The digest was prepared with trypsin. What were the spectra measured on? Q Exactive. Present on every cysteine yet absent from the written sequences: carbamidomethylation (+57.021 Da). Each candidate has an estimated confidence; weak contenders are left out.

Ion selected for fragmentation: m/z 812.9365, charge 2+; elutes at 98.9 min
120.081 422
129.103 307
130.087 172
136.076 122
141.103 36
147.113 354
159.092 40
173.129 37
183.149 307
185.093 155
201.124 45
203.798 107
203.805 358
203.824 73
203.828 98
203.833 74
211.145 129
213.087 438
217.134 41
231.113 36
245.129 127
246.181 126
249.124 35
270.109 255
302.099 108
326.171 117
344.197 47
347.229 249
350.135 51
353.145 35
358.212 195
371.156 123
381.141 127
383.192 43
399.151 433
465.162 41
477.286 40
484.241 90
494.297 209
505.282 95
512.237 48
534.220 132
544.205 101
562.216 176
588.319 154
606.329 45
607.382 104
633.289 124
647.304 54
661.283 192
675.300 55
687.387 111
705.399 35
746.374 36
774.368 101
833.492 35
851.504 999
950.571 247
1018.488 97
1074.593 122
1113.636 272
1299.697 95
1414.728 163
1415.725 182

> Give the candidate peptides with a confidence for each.
LPDGEYVPFLFTVK 0.99

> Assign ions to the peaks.
y1 = 147.113 | y2 = 246.181 | y3 = 347.229 | y4 = 494.297 | y5 = 607.382 | y7 = 851.504 | y8 = 950.571 | y9 = 1113.636 | y11 = 1299.697 | y12 = 1414.728 | b2 = 211.145 | b3 = 326.171 | b4 = 383.192 | b5 = 512.237 | b6 = 675.300 | b7 = 774.368 | b9 = 1018.488 | y1-18 = 129.103 | y1-17 = 130.087 | y7-18 = 833.492 | a2 = 183.149 | a5 = 484.241 | a6 = 647.304 | a7 = 746.374 | internal TV-28 = 173.129 | internal PD-28 = 185.093 | internal TV = 201.124 | internal PD = 213.087 | internal PF-28 = 217.134 | internal FT-18 = 231.113 | internal PF = 245.129 | internal FT = 249.124 | internal PDG = 270.109 | internal DGE = 302.099 | internal VPF = 344.197 | internal GEY = 350.135 | internal PFL = 358.212 | internal PDGE = 399.151 | internal DGEY = 465.162 | internal PFLF = 505.282 | internal PDGEY = 562.216 | internal PFLFT = 606.329 | internal PDGEYV = 661.283 | internal PFLFTV = 705.399 | Imm-F = 120.081 | Imm-Y = 136.076 | y12 M+1 = 1415.725

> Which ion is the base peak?
It is y7 at m/z 851.504: the last 7 residues (PFLFTVK), charge 1+.

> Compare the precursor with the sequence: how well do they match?
theoretical_mz=812.9347; error=+2.2 ppm.

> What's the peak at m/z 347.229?
m/z 347.229 = y3; the last 3 residues (TVK), charge 1+.

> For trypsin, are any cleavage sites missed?
Zero missed sites.